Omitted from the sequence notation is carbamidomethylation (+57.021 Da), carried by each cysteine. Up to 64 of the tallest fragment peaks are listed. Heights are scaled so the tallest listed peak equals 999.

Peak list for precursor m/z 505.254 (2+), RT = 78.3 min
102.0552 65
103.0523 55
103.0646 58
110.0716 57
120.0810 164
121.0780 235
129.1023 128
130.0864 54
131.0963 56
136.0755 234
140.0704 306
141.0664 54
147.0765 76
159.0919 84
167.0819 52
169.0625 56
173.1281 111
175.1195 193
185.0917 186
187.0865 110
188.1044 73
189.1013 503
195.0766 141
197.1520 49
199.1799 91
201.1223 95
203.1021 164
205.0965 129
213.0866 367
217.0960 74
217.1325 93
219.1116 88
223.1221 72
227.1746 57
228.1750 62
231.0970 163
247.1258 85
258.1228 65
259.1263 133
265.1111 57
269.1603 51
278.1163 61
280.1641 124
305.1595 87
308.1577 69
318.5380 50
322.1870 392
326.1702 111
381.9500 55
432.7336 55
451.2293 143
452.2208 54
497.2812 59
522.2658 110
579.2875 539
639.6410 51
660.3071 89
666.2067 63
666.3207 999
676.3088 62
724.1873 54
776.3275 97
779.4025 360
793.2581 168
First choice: ETLSGAEFR, probability 99%
Calculated monoisotopic mass: 1008.4876 Da
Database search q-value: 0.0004
Source protein: AAA+ ATPase domain-containing protein (LOC112289611, A0A2K1JRS8)
Residues: 665-673
Precursor neutral mass: 1008.493 Da
Fragment ions: y6 666.3207 | y5 579.2875 | y2 322.1870 | b2-H2O 213.0866 | y7 779.4025 | y1 175.1195 | a2 203.1021 | immonium F 120.0810 | b2 231.0970 | y3 451.2293 | int LS-CO 173.1281 | b3-H2O 326.1702 | y4 522.2658 | int LS 201.1223 | y2-NH3 305.1595 | a1 102.0552

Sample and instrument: The sample is from Physcomitrium patens. Experimental condition: material: protonema; treatment: high light; time: 1 h; mixed genotypes: wild type background (plastid roGFP2 sensor line) and gr1 knockout. The peptides come from proteins digested with trypsin. The instrument was Q Exactive, and the fragmentation method was HCD.